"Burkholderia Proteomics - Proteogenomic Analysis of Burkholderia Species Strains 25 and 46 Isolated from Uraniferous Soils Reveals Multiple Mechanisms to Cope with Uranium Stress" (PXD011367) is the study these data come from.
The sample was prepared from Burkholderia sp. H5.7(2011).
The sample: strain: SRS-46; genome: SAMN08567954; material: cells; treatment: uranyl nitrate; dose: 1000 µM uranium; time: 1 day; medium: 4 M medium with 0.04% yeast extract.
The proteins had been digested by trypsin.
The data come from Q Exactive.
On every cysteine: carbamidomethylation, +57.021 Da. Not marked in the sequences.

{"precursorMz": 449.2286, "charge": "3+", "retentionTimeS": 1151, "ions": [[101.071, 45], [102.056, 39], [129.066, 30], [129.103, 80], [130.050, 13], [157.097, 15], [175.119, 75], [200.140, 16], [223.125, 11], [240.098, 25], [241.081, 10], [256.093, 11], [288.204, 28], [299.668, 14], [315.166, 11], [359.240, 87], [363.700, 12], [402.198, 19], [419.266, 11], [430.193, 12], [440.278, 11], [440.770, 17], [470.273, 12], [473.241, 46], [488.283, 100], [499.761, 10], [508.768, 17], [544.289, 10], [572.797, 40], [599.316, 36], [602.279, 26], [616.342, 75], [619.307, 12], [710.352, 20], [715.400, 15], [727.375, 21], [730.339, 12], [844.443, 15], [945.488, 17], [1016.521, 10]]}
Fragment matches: {"101.071": "imm(Q)", "102.056": "imm(E)", "175.119": "y1", "200.140": "b2", "288.204": "y2", "299.668": "y5-H2O(2+)", "315.166": "b3", "359.240": "y3", "363.700": "y6-H2O(2+)", "402.198": "b4", "470.273": "y4-H2O", "473.241": "b5", "488.283": "y4", "599.316": "y5-NH3", "602.279": "b6", "616.342": "y5", "727.375": "y6-NH3", "730.339": "b7"}
Plausible peptides:
- AKDSAEQQEAIR, 0.99
Modifications: none; Molecular formula: C54H92N18O22; Theoretical neutral mass: 1344.6634 Da; Error: +0.5 ppm; Matched intensity: 62%; Cleavages seen: 10 of 11; Neutral mass: 1344.664 Da; Order not fixed by the main ion series: A1-K2